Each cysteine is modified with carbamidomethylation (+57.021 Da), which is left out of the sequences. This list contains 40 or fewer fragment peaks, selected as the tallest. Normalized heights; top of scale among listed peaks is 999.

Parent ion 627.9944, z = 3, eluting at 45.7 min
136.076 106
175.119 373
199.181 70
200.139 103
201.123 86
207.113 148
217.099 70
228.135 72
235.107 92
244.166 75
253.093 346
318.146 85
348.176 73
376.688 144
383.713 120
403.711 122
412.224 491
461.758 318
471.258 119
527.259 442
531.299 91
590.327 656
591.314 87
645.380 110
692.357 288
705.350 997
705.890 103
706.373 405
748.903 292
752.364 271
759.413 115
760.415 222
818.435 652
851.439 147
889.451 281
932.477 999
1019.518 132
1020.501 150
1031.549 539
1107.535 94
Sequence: HDLSGK(+114.04)VVNIDTNSLR (confidence 99%)
Modifications: a diglycine remnant of ubiquitin on K6 | Calculated monoisotopic mass: 1880.9704 Da | Matched intensity: 53% | Bonds covered: 8 of 15 | Neutral mass: 1880.961 Da | Order taken from the database: H1-D2, L3-K6, T12-L15
Peak annotations:
136.076 106 ?
175.119 373 y1+
199.181 70 ?
200.139 103 int NI-CO
201.123 86 int LS
207.113 148 ?
217.099 70 ?
228.135 72 int NI
235.107 92 ?
244.166 75 ?
253.093 346 b2+
318.146 85 ?
348.176 73 ?
376.688 144 b6++
383.713 120 ?
403.711 122 ?
412.224 491 ?
461.758 318 ?
471.258 119 ?
527.259 442 ?
531.299 91 ?
590.327 656 y5+
591.314 87 ?
645.380 110 ?
692.357 288 ?
705.350 997 y6+
705.890 103 ?
706.373 405 ?
748.903 292 ?
752.364 271 b6+
759.413 115 ?
760.415 222 ?
818.435 652 y7+
851.439 147 b7+
889.451 281 ?
932.477 999 y8+
1019.518 132 ?
1020.501 150 ?
1031.549 539 y9+
1107.535 94 ?

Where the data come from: Species: Mus musculus. The study profiles protein ubiquitination in mouse macrophages polarized by different stimuli. Macrophages treated with PBS (control), LPS (pro-inflammatory) or IL-4 (alternative stimulation) were subjected to ubiquitin-remnant (K-ε-GG) peptide enrichment and label-free LC-MS/MS, one run per condition. Sample conditions: material: macrophages; treatment: interleukin-4; extract: K-ε-GG ubiquitin remnant peptide enrichment. The digesting enzyme was trypsin. Spectra were acquired by HCD fragmentation; the instrument was Q Exactive.